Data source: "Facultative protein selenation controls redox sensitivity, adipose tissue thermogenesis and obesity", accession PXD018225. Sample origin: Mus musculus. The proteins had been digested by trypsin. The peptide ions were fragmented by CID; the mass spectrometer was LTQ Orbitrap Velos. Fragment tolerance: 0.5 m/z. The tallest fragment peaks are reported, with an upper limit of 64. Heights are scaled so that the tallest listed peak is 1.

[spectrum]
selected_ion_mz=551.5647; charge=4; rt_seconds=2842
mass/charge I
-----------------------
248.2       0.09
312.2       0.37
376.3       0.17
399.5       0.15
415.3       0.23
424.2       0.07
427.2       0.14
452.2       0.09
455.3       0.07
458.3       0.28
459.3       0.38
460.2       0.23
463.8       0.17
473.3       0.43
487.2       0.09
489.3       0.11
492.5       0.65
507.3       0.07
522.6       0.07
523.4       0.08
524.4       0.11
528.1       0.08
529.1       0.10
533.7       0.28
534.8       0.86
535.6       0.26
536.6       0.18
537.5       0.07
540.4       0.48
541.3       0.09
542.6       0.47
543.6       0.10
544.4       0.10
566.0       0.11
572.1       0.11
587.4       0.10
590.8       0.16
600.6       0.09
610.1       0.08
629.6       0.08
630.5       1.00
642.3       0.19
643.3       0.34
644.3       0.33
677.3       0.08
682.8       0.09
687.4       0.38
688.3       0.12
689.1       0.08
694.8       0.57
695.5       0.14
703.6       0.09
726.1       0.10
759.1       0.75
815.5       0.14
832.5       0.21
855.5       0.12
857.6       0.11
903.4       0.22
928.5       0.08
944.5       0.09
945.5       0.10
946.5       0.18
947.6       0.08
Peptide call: (tmt)-K(tmt)IEPGLYEQFIDHR (99%)
Calculated mass: 2202.2203 Da
Error: +4.3 ppm
Cleavages seen: 10 of 13
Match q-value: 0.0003
Taxon: Mus musculus
Order not shown by the fragments: I2-E3, P4-G5, L6-Y7
Peak labels:
mz,ion
630.5,b7(2+)
759.1,b9(2+)
492.5,b5(2+)
694.8,b8(2+)
540.4,y4
459.3,y11(3+)
687.4,y5
312.2,y2
415.3,b3(2+)
832.5,b10(2+)
946.5,b12(2+)
815.5,y6
427.2,y3
688.3,y5+i
587.4,b1
541.3,y4+i
944.5,y7
677.3,b13(3+)